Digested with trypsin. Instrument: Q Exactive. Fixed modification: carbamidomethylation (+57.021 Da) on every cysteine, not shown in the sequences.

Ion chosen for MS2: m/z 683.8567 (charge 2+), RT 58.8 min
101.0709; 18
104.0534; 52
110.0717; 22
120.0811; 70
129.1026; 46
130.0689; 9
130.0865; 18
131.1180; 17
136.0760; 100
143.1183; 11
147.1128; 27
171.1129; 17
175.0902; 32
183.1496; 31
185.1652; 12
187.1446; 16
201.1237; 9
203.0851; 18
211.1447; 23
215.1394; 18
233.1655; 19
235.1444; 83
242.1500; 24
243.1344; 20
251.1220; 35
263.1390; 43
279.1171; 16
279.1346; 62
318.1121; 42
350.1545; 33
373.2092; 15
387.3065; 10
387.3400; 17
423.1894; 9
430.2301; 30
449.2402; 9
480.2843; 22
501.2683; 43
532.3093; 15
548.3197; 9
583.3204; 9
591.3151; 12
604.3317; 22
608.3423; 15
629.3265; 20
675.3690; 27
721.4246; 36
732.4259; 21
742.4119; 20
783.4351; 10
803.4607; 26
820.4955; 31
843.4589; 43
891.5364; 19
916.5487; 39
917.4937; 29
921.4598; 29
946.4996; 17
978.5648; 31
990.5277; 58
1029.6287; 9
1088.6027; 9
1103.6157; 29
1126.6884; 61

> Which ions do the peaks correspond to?
147.11 (y1 +K), 480.28 (y4 +GYI), 608.34 (y5 +Q), 721.42 (y6 +I), 820.50 (y7 +V), 891.54 (y8 +A), 978.56 (y9 +S), 203.09 (b2 +MA), 318.11 (b3 +D), 129.10 (y1-H2O), 130.09 (y1-NH3), 591.32 (y5-NH3), 803.46 (y7-NH3), 175.09 (a2), 101.07 (imm(Q)), 104.05 (imm(M)), 136.08 (imm(Y))

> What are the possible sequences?
1. MADASAVIQGYIK | 0.99
Apparently also in the isolation window: YVLFTIQAGPEK, 2+, precursor 683.38. Ions: 263.14 (b2), 373.21 (y3), 430.23 (y4), 501.27 (y5), 629.33 (y6), 742.41 (y7), 843.46 (y8), 990.53 (y9), 1103.62 (y10)